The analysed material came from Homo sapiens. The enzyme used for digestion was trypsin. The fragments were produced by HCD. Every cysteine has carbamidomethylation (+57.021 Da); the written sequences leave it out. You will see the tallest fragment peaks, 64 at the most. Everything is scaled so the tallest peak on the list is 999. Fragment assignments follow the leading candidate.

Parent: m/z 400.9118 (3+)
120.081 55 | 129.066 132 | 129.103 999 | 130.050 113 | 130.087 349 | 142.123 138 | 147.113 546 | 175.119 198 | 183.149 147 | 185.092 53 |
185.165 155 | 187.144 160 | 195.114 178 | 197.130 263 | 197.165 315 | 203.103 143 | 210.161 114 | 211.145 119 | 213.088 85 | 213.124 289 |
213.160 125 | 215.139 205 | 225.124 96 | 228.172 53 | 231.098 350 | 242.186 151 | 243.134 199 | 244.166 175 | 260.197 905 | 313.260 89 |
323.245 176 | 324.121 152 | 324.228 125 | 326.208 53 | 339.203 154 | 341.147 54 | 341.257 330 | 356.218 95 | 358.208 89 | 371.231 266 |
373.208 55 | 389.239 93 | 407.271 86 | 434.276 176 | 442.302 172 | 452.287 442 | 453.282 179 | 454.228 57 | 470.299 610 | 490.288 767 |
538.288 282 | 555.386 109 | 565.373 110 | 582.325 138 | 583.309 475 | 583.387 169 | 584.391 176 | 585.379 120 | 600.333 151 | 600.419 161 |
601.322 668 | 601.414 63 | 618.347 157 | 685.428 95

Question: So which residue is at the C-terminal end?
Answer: K, that is, lysine.

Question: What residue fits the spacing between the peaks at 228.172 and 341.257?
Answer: The gap equals 113.085 and corresponds to leucine or isoleucine (L/I), which has a residue mass of 113.084.

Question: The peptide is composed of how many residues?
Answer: A total of 10 residues.

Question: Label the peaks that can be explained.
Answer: 147.113 [y1 +K]; 260.197 [y2 +L]; 389.239 [y3 +E]; 490.288 [y4 +T]; 618.347 [y5 +Q]; 228.172 [b2 +KV]; 341.257 [b3 +L]; 470.299 [b4 +E]; 583.387 [b5 +L]; 129.103 [y1-H2O]; 130.087 [y1-NH3]; 242.186 [y2-H2O]; 371.231 [y3-H2O]; 600.333 [y5-H2O]; 601.322 [y5-NH3]; 210.161 [b2-H2O]; 211.145 [b2-NH3]; 323.245 [b3-H2O]; 324.228 [b3-NH3]; 452.287 [b4-H2O]; 565.373 [b5-H2O]; 313.260 [a3]; 442.302 [a4]; 555.386 [a5]; 185.165 [int(VL-CO)]; 203.103 [int(TE-CO)]; 213.088 [int(TE-H2O)]; 213.160 [int(VL)]; 215.139 [int(LE-CO)]; 225.124 [int(LE-H2O)]; 231.098 [int(TE)]; 243.134 [int(LE)]; 356.218 [int(LEL)]

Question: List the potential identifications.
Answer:
1) KVLELQTELK: confident, 99%

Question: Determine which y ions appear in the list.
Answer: y1, y2, y3, y4 and y5.

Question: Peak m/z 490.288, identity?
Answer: The ion y4 accounts for m/z 490.288: the last 4 residues (TELK), charge 1+.

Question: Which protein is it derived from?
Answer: Protein bicaudal D homolog 2 (BICD2, Q8TD16), residues 117 to 126.

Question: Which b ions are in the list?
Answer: b2, b3, b4 and b5.